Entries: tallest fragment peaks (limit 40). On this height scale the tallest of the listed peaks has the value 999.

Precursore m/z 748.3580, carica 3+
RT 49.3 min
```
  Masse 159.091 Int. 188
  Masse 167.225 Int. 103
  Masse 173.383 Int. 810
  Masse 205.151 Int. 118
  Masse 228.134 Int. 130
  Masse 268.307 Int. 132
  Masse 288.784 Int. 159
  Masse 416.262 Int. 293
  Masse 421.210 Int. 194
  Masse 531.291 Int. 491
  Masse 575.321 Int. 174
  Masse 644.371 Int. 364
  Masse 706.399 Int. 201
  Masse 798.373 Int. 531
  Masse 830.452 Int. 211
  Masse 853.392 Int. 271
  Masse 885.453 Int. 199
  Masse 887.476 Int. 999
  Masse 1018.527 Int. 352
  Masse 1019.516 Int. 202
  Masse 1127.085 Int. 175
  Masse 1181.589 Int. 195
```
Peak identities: 416.262: y4, 531.291: y5, 644.371: y6, 830.452: y7, 887.476: y8, 798.373: y13^2+, 421.210: b4, 853.392: y14-H2O^2+, 228.134: int VQ, 159.091: imm(W)
Best hit: VSYAVQPDWYM(ox)GWLDGALR (confidence 60%); VSYAVQPDW(ox)YMGWLDGALR (confidence 25%)
From protein: Cytochrome bc1 complex cytochrome b subunit (qcrB, A0A0D8FWC6) | Protein positions: 293-311 | Protein's organism: Ferrimicrobium acidiphilum | Neutral mass: 2242.052 Da

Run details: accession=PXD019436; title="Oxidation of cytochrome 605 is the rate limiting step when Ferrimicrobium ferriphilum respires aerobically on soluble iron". Material from Ferrimicrobium acidiphilum DSM 19497 was analysed. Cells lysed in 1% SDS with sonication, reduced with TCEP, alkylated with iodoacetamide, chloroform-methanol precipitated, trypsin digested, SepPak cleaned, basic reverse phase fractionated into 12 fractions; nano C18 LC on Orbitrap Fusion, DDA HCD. Experimental condition: strain: DSM 19497; material: cells. Protein digestion was performed with trypsin. Fragmentation by HCD; spectra measured on Orbitrap Fusion.